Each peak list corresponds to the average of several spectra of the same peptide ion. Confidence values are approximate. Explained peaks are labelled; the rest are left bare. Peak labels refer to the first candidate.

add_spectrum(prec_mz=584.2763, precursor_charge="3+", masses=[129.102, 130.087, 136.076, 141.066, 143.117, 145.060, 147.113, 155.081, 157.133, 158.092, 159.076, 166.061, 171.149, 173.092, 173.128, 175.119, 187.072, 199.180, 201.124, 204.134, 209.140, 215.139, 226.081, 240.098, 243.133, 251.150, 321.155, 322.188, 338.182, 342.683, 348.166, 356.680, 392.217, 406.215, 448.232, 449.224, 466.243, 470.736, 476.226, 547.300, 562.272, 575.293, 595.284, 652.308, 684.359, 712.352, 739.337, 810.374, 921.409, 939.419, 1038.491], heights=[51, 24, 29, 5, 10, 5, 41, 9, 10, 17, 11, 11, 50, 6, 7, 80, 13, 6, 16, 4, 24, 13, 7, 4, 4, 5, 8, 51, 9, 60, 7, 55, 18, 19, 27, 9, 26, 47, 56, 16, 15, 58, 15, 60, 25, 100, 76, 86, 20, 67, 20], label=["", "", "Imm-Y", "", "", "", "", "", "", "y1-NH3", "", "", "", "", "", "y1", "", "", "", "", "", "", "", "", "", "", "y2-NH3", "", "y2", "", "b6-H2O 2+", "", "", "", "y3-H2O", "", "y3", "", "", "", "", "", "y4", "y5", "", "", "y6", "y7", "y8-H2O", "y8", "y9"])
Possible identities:
1. Q(pyro)N(deam)LHVHVEASGEQYR	0.99
Mods: cyclisation to pyroglutamate on Q1 and deamidation on N2; Elemental formula: C75H111N23O26; Monoisotopic mass: 1749.8071 Da; Share of listed intensity explained: 39%; From protein: ATP-dependent 6-phosphofructokinase isozyme 2 (pfkB, P06999); Position in protein: 91-105; Protein's organism: Escherichia coli; Residues whose order the peaks leave open: Q1-H6

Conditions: The biological source of the sample is Escherichia coli. Fragmentation technique: HCD.